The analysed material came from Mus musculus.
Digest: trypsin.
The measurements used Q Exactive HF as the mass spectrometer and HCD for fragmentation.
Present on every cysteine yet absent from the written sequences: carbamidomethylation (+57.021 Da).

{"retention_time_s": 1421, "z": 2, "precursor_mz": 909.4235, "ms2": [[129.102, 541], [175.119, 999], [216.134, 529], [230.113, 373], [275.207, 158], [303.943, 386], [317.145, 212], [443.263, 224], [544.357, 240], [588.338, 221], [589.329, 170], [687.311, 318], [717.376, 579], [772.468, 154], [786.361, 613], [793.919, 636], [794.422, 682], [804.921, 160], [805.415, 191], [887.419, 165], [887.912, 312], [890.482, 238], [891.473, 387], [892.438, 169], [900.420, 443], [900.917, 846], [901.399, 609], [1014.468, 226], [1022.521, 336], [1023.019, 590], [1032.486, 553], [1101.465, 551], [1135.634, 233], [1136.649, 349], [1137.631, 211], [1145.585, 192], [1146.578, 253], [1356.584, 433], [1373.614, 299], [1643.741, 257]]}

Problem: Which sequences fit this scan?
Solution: TQSKPEDEADEWARR
Probability: 0.99
Lower-ranked matches: -

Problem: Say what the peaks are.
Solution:
175.119,y(1) +R
588.338,y(4) +WAR
717.376,y(5) +E
1032.486,y(8) +EAD
1373.614,y(11) +PED
687.311,y(11) 2+
230.113,b(2) +TQ
317.145,b(3) +S
786.361,b(7)
1101.465,b(10) +EAD
1643.741,b(14)
1014.468,y(8)-H2O
1356.584,y(11)-NH3
900.420,prec-H2O 2+
900.917,prec-NH3 2+
216.134,SK internal